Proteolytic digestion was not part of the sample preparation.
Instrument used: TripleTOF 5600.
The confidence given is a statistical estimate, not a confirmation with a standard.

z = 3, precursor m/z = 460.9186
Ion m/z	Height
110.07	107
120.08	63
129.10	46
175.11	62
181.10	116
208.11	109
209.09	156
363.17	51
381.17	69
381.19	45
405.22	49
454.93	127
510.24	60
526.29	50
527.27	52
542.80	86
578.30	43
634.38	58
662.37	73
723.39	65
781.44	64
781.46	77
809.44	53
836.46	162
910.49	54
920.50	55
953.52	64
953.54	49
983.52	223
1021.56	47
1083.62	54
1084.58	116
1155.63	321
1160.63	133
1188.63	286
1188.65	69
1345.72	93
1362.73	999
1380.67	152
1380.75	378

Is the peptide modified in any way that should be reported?
Negative.

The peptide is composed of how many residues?
Length: 13 residues.

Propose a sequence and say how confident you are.
QPATFLARSPHVG
Reliability: 99%

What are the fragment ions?
175.11 → y2
723.39 → y7
836.46 → y8
983.52 → y9
1084.58 → y10
542.80 → y10²⁺
1155.63 → y11
578.30 → y11²⁺
208.11 → b2-H2O
209.09 → b2-NH3
381.17 → b4-NH3
527.27 → b5-H2O
526.29 → b10-H2O²⁺
1188.63 → b11-H2O
1380.75 → p
110.07 → immonium H

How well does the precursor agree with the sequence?
By calculation the m/z is 460.9176, which means an error of +2.2 ppm.

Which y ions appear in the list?
y2, y7, y8, y9, y10 and y11.